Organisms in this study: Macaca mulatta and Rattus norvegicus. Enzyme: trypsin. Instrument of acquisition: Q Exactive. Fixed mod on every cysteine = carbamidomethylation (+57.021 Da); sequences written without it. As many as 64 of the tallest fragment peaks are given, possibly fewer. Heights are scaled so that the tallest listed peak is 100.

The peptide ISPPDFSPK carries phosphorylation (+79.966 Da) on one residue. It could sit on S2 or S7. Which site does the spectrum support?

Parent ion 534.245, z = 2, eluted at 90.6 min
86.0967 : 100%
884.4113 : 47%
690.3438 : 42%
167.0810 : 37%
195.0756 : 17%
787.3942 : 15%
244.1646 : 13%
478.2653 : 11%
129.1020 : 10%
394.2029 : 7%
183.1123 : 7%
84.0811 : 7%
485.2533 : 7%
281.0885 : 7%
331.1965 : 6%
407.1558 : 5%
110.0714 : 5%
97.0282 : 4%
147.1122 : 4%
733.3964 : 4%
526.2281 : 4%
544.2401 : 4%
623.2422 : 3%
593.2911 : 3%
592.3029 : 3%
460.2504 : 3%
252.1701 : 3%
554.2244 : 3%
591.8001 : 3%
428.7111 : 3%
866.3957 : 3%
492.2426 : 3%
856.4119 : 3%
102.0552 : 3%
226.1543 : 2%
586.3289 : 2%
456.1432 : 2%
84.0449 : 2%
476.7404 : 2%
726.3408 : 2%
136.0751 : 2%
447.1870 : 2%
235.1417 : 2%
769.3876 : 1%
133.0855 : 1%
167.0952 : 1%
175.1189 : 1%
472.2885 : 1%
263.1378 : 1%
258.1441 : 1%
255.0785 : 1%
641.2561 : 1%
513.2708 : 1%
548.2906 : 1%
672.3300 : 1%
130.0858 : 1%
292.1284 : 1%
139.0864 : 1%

The modification is placed on S2, which gives IS(ph)PPDFSPK. It is S2, and not S7, that fits y4 at 478.2653, y6 at 690.3438 and y7 at 787.3942.

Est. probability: 99%
What each peak is: 84.0811 -> imm(K-NH3), 86.0967 -> imm(L/I), 129.1020 -> y1-H2O, 130.0858 -> y1-NH3, 147.1122 -> y1, 183.1123 -> b2-H3PO4, 226.1543 -> y2-H2O, 244.1646 -> y2, 281.0885 -> b2, 331.1965 -> y3, 394.2029 -> y7++, 428.7111 -> y8-H3PO4++, 447.1870 -> int PDFS, 460.2504 -> y4-H2O, 478.2653 -> y4, 485.2533 -> prec-H3PO4++, 492.2426 -> b5-H3PO4, 544.2401 -> int PPDFS, 593.2911 -> y5, 672.3300 -> y6-H2O, 690.3438 -> y6, 726.3408 -> b7-H3PO4, 769.3876 -> y7-H2O, 787.3942 -> y7, 856.4119 -> y8-H3PO4